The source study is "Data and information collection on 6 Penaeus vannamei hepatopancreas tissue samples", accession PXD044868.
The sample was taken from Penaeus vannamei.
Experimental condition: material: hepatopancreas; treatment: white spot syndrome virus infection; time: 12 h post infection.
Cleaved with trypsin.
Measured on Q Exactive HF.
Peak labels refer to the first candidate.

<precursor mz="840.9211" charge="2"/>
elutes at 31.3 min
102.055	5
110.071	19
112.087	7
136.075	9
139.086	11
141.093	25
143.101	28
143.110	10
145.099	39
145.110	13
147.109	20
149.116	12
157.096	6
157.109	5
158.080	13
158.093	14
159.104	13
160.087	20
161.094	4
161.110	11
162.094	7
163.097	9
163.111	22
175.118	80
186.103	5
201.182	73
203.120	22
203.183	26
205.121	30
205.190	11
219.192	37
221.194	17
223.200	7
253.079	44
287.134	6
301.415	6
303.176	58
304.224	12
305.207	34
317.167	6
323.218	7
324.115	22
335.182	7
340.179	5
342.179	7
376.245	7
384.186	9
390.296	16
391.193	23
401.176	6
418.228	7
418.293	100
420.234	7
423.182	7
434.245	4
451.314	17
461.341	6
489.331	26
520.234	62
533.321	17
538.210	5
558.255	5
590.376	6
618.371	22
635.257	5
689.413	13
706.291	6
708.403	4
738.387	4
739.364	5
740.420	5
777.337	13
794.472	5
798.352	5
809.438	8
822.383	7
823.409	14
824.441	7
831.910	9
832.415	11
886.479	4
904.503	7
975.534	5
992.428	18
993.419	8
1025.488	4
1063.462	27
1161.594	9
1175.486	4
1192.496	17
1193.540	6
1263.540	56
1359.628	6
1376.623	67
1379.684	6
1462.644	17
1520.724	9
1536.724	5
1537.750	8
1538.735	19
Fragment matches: 175.12 [y1 +R], 391.19 [y3 +SE], 520.23 [y4 +E], 635.26 [y5 +D], 706.29 [y6 +A], 777.34 [y7 +A], 992.43 [y9 +SQ], 1063.46 [y10 +A], 1192.50 [y11 +E], 1263.54 [y12 +A], 418.29 [b1 +[iTRAQ8plex]-L], 489.33 [b2 +A], 618.37 [b3 +E], 689.41 [b4 +A], 904.50 [b6 +SQ], 975.53 [b7 +A], 1161.59 [b9 +AD], 157.11 [y1-H2O], 158.09 [y1-NH3], 287.13 [y2-NH3], 1175.49 [y11-NH3], 886.48 [b6-H2O], 390.30 [a1], 461.34 [a2], 590.38 [a3], 831.91 [precursor-H2O++], 832.42 [precursor-NH3++], 102.06 [E immonium], 112.09 [R-NH3 immonium]
Rank 1: [iTRAQ8plex]-LAEASQAADESER (confidence 99%)
Mass error: +0.4 ppm
Share of listed intensity explained: 36%
Cleavages seen: 10 of 12
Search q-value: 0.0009
Order not shown by the fragments: S5-Q6, S11-E12